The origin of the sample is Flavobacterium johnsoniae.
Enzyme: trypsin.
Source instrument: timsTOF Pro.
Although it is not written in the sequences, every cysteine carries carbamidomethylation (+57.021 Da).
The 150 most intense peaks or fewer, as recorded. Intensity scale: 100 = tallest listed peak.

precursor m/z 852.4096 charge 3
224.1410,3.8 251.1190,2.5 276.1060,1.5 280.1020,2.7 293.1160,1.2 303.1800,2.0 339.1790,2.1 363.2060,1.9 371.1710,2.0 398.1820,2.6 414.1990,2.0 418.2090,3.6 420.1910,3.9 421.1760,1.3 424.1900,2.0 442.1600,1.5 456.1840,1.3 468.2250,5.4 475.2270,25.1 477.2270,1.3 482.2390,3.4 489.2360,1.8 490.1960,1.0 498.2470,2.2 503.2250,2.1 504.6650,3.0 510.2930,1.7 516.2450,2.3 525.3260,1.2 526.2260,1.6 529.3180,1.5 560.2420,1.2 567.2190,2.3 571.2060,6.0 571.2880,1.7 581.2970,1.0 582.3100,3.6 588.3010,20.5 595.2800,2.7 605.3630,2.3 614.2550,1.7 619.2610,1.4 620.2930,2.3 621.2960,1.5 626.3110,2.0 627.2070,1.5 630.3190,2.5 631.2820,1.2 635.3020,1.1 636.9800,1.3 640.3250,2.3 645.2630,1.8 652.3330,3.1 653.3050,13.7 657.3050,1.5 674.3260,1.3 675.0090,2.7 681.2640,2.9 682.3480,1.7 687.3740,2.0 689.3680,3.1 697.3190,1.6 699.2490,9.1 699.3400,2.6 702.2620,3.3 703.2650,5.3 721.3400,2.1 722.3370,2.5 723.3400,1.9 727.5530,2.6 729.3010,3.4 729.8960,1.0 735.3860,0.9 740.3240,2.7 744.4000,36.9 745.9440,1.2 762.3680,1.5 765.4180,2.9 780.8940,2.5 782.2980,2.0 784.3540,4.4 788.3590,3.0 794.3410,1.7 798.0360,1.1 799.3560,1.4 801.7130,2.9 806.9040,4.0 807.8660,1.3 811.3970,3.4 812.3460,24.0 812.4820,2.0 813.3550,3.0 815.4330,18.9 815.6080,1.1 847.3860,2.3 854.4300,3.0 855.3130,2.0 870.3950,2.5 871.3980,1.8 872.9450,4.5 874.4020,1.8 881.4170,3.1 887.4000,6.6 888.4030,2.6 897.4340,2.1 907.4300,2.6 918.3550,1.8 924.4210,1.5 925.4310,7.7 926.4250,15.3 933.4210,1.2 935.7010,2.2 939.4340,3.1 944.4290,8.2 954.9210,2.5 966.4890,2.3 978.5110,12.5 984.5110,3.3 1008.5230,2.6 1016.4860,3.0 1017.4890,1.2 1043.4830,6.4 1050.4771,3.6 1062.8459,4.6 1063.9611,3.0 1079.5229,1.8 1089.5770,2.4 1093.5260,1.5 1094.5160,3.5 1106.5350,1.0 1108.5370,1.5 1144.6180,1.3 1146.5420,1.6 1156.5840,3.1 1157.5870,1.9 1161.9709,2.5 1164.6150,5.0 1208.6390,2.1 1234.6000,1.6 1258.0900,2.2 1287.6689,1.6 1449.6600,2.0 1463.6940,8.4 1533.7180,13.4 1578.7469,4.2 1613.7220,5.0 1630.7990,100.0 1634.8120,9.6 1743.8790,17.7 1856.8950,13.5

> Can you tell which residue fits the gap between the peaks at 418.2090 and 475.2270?
That is a gap of 57.0180, so it matches glycine (G) (residue mass 57.0215).

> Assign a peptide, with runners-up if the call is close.
DYYEQLLPAGGNAGQYAGVLGDQR - 99%

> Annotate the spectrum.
[(293.1160, "internal-YE"), (303.1800, "y2"), (414.1990, "internal-LGDQ"), (418.2090, "y3"), (420.1910, "internal-AGQY"), (442.1600, "b3"), (475.2270, "y4"), (571.2060, "b4"), (571.2880, "y5-NH3"), (588.3010, "y5"), (681.2640, "b5-H2O"), (687.3740, "y6"), (699.2490, "b5"), (744.4000, "y7"), (784.3540, "a6"), (794.3410, "b6-H2O"), (806.9040, "y17-H2O++"), (812.3460, "b6"), (813.3550, "b6 isotope"), (815.4330, "y8"), (897.4340, "a7"), (907.4300, "b7-H2O"), (925.4310, "b7"), (978.5110, "y9"), (984.5110, "y20-NH3++"), (1093.5260, "b9"), (1146.5420, "y11-NH3"), (1234.6000, "y12"), (1449.6600, "b14"), (1533.7180, "y16"), (1630.7990, "y17"), (1743.8790, "y18")]

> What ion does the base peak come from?
Peak m/z 1630.7990 -> y17: the last 17 residues (PAGGNAGQYAGVLGDQR), charge 1+.

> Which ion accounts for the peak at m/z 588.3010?
That's y5 at m/z 588.3010, in other words the last 5 residues (LGDQR), charge 1+.

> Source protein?
Iron complex outermembrane recepter protein (SAMN05444388_113106, A0A1M5UDH3), residues 815 to 838; the same sequence is also encoded elsewhere (other genes: 1).

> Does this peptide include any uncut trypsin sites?
Zero.